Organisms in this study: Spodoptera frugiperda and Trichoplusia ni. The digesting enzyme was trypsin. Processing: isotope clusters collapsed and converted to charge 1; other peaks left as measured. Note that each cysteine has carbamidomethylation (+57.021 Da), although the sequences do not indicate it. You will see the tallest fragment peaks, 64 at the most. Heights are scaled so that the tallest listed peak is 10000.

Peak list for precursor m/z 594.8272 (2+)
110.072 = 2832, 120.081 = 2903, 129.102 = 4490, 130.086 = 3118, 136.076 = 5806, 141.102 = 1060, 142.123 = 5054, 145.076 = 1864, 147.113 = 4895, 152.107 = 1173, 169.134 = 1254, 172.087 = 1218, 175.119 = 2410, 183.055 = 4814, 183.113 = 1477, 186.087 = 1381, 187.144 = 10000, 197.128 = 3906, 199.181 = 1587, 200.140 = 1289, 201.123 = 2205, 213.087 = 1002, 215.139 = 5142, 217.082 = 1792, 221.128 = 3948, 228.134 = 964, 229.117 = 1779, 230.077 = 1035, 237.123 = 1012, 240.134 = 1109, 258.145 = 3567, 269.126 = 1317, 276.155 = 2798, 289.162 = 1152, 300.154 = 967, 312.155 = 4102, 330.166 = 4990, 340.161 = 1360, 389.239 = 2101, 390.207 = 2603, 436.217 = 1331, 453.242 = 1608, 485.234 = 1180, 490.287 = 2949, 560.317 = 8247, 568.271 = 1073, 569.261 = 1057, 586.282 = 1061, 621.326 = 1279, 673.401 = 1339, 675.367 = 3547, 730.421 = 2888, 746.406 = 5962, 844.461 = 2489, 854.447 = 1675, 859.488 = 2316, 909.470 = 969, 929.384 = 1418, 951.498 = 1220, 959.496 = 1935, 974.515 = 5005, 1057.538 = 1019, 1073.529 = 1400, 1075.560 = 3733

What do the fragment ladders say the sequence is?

Precursor: m/z 594.8272; charge: 2+; neutral mass: 1187.640 Da.

Series: y; read from: C-terminus; start: water plus a proton (19.018):
y1 147.113: +128.095 = K
y2 276.155: +129.042 = E
y3 389.239: +113.084 = L/I
y4 490.287: +101.048 = T
y6 675.367: +185.080 = possibly A + N, or G + Q (order not shown)
y7 746.406: +71.039 = A
y8 859.488: +113.082 = L/I
y9 974.515: +115.027 = D
y10 1075.560: +101.045 = T
Last y -> MH+ (whole peptide): 113.09 = L/I

b-ion series, N-terminus onward, starting at 1.007 (a proton):
b2 215.139: +214.132 = possibly L/I + T (order not shown)
b3 330.166: +115.027 = D

The steps fix LTDLA<185.080>TLEK, where a mass stands for residues that they leave open. Leu and Ile weigh the same, so both are written L.

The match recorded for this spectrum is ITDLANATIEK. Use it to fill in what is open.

NA weighs 185.080, for the gap of 185.080.
The peptide's calculated mass is 1187.640 Da.

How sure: 99%
Labelled peaks:
a2: 187.144
y7: 746.406
b2: 215.139
y9: 974.515
b3: 330.166
y1: 147.113
y1-H2O: 129.102
b3-H2O: 312.155
b2-H2O: 197.128
y10: 1075.560
y2-H2O: 258.145
y6: 675.367
y1-NH3: 130.086
y4: 490.287
y2: 276.155
y8: 859.488
int(DL-CO): 201.123
y3: 389.239
int(TD): 217.082
int(DL): 229.117
int(AN): 186.087
int(DLA): 300.154